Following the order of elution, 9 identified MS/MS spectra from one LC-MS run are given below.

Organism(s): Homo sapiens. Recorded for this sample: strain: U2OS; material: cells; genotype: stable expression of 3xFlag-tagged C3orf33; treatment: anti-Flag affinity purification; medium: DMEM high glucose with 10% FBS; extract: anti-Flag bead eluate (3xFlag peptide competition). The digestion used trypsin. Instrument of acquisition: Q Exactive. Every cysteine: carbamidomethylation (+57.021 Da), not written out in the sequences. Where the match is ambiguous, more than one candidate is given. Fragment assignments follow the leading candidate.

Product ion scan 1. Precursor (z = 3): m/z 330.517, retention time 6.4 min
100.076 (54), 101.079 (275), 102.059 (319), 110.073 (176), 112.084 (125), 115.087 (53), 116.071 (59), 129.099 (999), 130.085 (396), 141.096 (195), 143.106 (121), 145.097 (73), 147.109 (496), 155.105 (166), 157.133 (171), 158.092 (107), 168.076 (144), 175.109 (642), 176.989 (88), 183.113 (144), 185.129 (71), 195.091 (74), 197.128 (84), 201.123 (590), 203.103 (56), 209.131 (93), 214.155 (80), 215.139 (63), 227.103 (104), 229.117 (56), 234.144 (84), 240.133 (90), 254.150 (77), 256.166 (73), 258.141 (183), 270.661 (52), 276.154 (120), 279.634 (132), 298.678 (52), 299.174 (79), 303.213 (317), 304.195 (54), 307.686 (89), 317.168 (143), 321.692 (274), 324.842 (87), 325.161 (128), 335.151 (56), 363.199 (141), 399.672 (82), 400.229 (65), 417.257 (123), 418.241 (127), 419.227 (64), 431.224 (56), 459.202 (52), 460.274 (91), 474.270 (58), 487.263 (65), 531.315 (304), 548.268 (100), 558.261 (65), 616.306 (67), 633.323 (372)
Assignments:
303.213 y2
417.257 y3
209.131 y3 2+
633.323 y5
317.168 y5 2+
431.224 y7 2+
158.092 y1-NH3
400.229 y3-NH3
616.306 y5-NH3
227.103 b2-NH3
324.842 p-NH3 3+
First choice: KDISENKR
How sure: near certain
Also possible: none in contention
Monoisotopic mass: 988.5302 Da
Intensity explained: 15%
Protein match: Heat shock cognate 71 kDa protein (HSPA8, P11142)
Position in protein: 251-258

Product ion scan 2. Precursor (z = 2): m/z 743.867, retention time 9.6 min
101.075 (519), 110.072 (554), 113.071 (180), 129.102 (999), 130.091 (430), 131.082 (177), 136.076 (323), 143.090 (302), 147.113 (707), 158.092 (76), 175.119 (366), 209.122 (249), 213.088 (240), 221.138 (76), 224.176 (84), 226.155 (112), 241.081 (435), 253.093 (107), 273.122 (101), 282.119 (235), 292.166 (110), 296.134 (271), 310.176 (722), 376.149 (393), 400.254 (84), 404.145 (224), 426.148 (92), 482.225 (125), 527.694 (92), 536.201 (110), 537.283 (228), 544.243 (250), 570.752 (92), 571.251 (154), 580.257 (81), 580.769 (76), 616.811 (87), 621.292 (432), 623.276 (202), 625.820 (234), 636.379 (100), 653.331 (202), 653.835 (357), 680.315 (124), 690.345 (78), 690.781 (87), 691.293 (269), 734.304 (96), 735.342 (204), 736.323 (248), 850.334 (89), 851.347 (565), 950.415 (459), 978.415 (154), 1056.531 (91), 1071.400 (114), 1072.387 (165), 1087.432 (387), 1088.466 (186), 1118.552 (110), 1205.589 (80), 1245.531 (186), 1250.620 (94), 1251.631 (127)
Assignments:
175.119 y1
621.292 y6
736.323 y7
851.347 y8
950.415 y9
544.243 y10 2+
1245.531 y12
623.276 y12 2+
400.254 b4
636.379 b6
158.092 y1-NH3
570.752 y11-H2O 2+
571.251 y11-NH3 2+
224.176 b2-H2O
735.342 p-NH3 2+
296.134 internal SAH
110.072 H immonium
First choice: KLSAHVDDSGSQSR
How sure: near certain
Also possible: none in contention
Monoisotopic mass: 1485.7172 Da
Intensity explained: 29%
Protein match: Focadhesin (FOCAD, Q5VW36)
Position in protein: 1168-1181

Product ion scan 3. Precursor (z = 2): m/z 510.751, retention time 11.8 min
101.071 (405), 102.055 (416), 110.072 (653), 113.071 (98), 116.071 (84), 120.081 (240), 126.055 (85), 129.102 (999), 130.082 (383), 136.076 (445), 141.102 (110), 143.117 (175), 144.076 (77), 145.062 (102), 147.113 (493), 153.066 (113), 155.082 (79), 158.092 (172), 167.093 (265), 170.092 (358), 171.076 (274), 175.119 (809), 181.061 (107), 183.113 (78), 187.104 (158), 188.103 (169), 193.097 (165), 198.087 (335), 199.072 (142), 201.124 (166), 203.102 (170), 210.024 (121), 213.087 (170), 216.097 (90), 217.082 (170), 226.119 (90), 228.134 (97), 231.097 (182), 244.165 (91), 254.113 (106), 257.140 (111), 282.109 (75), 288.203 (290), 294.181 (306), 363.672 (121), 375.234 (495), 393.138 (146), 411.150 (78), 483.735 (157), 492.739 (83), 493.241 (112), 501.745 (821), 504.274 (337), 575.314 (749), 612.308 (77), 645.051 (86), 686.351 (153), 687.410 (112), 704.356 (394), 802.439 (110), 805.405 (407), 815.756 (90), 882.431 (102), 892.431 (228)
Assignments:
175.119 y1
288.203 y2
375.234 y3
504.274 y4
575.314 y5
704.356 y6
805.405 y7
892.431 y8
216.097 b2
158.092 y1-NH3
686.351 y6-H2O
198.087 b2-H2O
199.072 b2-NH3
101.071 a1
188.103 a2
501.745 p-H2O 2+
102.055 E immonium
First choice: QSTEAESIR
How sure: near certain
Also possible: none in contention
Monoisotopic mass: 1019.4884 Da
Intensity explained: 43%
Protein match: Capping protein-inhibiting regulator of actin dynamics (CRACD, Q6ZU35)
Position in protein: 738-746

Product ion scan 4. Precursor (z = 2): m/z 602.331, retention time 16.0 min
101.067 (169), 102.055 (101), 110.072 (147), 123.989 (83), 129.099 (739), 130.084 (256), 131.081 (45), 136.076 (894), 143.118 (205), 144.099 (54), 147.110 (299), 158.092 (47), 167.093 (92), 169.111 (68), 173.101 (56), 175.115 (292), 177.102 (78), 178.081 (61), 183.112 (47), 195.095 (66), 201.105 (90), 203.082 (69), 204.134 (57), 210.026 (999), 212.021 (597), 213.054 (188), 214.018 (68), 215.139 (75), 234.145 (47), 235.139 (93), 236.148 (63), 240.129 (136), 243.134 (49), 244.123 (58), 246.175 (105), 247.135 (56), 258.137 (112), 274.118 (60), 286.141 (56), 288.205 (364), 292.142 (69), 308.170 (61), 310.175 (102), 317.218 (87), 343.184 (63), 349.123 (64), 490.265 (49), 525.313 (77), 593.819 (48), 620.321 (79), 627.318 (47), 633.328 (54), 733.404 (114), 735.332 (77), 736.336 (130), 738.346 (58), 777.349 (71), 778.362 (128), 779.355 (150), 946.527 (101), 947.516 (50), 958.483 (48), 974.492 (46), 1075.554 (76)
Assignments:
147.110 y1
246.175 y2
317.218 y3
620.321 y6
733.404 y7
946.527 y9
1075.554 y10
958.483 b9
130.084 y1-NH3
240.129 b2-H2O
593.819 p-NH3 2+
102.055 E immonium
First choice: KENVLSSEAVK
How sure: very likely
Also possible: none in contention
Monoisotopic mass: 1202.6507 Da
Intensity explained: 16%
Protein match: Very large A-kinase anchor protein (CRYBG3, Q68DQ2)
Position in protein: 62-72

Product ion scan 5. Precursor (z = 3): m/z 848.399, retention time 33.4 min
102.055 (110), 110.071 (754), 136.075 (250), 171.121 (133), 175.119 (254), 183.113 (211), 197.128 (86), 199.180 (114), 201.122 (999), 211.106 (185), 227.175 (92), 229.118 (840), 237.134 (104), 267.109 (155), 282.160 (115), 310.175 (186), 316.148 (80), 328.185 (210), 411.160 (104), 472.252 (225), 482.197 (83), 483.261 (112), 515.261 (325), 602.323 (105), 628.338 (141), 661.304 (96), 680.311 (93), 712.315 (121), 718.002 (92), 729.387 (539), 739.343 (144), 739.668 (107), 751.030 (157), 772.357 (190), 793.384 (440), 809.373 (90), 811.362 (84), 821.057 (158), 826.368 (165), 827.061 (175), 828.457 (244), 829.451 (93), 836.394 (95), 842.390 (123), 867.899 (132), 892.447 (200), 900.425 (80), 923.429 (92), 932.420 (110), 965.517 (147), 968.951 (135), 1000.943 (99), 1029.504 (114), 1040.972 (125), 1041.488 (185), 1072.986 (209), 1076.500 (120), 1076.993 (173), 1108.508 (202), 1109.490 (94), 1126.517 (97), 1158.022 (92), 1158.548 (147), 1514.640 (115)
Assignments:
175.119 y1
793.384 y6
892.447 y7
1029.504 y8
515.261 y8 2+
1158.548 y9
661.304 y10 2+
811.362 y13 2+
867.899 y14 2+
932.420 y15 2+
1000.943 y16 2+
1072.986 y18 2+
1108.508 y19 2+
1158.022 y20 2+
772.357 y20 3+
229.118 b2
328.185 b3
809.373 b8
1514.640 b14
826.368 b15 2+
628.338 y5-CH4SO
729.387 y6-CH4SO
828.457 y7-CH4SO
483.261 y8-CH4SO 2+
900.425 y15-CH4SO 2+
923.429 y15-H2O 2+
968.951 y16-CH4SO 2+
1076.500 y19-CH4SO 2+
211.106 b2-H2O
310.175 b3-H2O
102.055 a1
201.122 a2
827.061 p-CH4SO 3+
842.390 p-H2O 3+
237.134 internal HV
267.109 internal HE
411.160 internal GSHE
110.071 H immonium
136.075 Y immonium
1076.993 y19-CH4SO 2+ isotope
First choice: EVVAGSHELGQDYEHVTM(ox)LQER
How sure: near certain
Also possible: none in contention
Monoisotopic mass: 2542.1758 Da
Intensity explained: 75%
Protein match: Spectrin beta chain, non-erythrocytic 1 (SPTBN1, Q01082)
Position in protein: 1718-1739

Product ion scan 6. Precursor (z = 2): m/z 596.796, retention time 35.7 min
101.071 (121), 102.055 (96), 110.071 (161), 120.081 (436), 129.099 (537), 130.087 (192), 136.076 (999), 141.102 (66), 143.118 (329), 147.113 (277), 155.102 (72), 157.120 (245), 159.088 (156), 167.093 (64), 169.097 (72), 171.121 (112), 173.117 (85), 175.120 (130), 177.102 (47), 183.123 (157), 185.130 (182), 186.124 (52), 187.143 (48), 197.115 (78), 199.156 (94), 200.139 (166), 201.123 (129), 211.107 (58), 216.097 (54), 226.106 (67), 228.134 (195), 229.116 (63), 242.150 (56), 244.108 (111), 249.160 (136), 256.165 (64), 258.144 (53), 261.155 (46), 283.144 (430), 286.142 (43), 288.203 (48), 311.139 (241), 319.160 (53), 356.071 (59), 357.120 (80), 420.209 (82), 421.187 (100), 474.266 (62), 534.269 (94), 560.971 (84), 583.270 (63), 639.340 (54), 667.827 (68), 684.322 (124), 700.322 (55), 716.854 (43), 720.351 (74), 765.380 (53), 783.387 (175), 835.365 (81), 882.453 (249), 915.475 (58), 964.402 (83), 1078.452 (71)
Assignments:
147.113 y1
319.160 y3
420.209 y4
583.270 y5
684.322 y6
783.387 y7
882.453 y8
311.139 b2
130.087 y1-NH3
765.380 y7-H2O
283.144 a2
120.081 F immonium
136.076 Y immonium
First choice: FYVVTYTGDK
How sure: near certain
Also possible: none in contention
Monoisotopic mass: 1191.5812 Da
Intensity explained: 39%

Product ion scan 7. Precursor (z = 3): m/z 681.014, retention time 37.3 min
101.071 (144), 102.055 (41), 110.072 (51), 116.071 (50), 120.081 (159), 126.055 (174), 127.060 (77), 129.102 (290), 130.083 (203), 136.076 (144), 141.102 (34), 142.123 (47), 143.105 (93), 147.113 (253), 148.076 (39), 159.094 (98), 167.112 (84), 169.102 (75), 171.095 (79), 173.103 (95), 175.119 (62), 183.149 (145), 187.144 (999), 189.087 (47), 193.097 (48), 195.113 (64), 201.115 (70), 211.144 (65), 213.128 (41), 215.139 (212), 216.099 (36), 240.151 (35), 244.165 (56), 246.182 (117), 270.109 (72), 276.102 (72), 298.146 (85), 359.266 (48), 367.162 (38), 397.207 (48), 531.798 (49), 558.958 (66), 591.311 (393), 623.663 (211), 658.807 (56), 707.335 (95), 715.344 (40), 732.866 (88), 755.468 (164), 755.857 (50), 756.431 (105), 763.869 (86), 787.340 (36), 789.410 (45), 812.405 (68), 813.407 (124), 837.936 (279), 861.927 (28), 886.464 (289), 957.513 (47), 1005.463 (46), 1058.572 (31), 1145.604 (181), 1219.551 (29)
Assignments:
147.113 y1
246.182 y2
359.266 y3
531.798 y9 2+
732.866 y13 2+
789.410 y14 2+
837.936 y15 2+
886.464 y16 2+
591.311 y16 3+
623.663 y17 3+
270.109 b3
367.162 b4
129.102 y1-H2O
102.055 E immonium
120.081 F immonium
First choice: GDPPPISDAEFRPSSEIVK
How sure: very likely
Also possible: none in contention
Monoisotopic mass: 2040.0164 Da
Intensity explained: 33%
Protein match: Pleckstrin homology domain-containing family G member 3 (PLEKHG3, A1L390)
Position in protein: 798-816

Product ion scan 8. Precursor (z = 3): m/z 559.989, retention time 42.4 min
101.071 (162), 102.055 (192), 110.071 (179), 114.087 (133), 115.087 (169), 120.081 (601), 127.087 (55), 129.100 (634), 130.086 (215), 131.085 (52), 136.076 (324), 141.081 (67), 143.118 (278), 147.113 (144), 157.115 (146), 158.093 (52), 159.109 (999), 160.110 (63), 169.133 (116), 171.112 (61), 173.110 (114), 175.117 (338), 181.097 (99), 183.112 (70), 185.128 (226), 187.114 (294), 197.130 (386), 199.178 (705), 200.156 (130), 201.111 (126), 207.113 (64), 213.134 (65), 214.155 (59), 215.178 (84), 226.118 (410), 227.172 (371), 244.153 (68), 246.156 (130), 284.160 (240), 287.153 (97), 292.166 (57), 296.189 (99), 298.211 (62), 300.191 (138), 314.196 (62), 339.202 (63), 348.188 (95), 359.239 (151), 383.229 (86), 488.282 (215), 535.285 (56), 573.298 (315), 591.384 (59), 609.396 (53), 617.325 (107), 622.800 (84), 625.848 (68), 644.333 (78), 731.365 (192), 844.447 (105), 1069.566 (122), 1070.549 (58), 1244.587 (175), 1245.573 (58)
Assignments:
147.113 y1
348.188 y3
573.298 y5
287.153 y5 2+
644.333 y6
731.365 y7
844.447 y8
1069.566 y10
535.285 y10 2+
227.172 b2
609.396 b6
130.086 y1-NH3
625.848 y12-NH3 2+
591.384 b6-H2O
199.178 a2
284.160 internal SPV
339.202 internal PQI
383.229 internal SPVV
101.071 Q immonium
First choice: LLSPVVPQISAPQSNK
How sure: near certain
Also possible: none in contention
Monoisotopic mass: 1676.9461 Da
Intensity explained: 29%
Protein match: Nuclear pore complex protein Nup93 (NUP93, Q8N1F7)
Position in protein: 645-660

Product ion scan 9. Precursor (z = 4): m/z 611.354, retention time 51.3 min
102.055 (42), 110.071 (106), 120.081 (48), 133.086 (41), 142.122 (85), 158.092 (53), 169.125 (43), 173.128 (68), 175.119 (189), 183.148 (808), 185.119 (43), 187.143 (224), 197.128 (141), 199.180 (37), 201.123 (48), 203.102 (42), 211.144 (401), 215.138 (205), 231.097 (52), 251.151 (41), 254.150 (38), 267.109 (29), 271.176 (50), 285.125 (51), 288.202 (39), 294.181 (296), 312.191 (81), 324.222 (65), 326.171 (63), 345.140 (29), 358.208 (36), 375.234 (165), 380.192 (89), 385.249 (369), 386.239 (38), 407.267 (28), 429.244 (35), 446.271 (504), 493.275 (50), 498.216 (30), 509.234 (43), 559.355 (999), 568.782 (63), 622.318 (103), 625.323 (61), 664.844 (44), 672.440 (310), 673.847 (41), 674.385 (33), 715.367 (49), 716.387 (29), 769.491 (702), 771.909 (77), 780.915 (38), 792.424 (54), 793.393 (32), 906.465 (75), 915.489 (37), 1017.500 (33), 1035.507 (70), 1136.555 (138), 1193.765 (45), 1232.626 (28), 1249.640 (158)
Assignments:
175.119 y1
288.202 y2
375.234 y3
446.271 y4
559.355 y5
672.440 y6
769.491 y7
385.249 y7 2+
1193.765 y11
215.138 b2
1136.555 b10
568.782 b10 2+
1249.640 b11
625.323 b11 2+
673.847 b12 2+
780.915 b14 2+
158.092 y1-NH3
271.176 y2-NH3
358.208 y3-NH3
429.244 y4-NH3
197.128 b2-H2O
326.171 b3-H2O
498.216 b5-NH3
664.844 b12-H2O 2+
771.909 b14-H2O 2+
187.143 a2
173.128 internal SL-CO
183.148 internal IP-CO
201.123 internal SL
203.102 internal TE-CO
211.144 internal IP
231.097 internal TE
251.151 internal HI
267.109 internal EH
294.181 internal PIT-H2O
312.191 internal PIT
345.140 internal TEN
380.192 internal IEH
493.275 internal IEHI
509.234 internal EIEH
102.055 E immonium
110.071 H immonium
First choice: ITENGLEIEHIPITLPIIASLR
How sure: near certain
Also possible: none in contention
Monoisotopic mass: 2441.3894 Da
Intensity explained: 87%
Protein match: Protein C3orf33 (C3orf33, Q6P1S2)
Position in protein: 86-107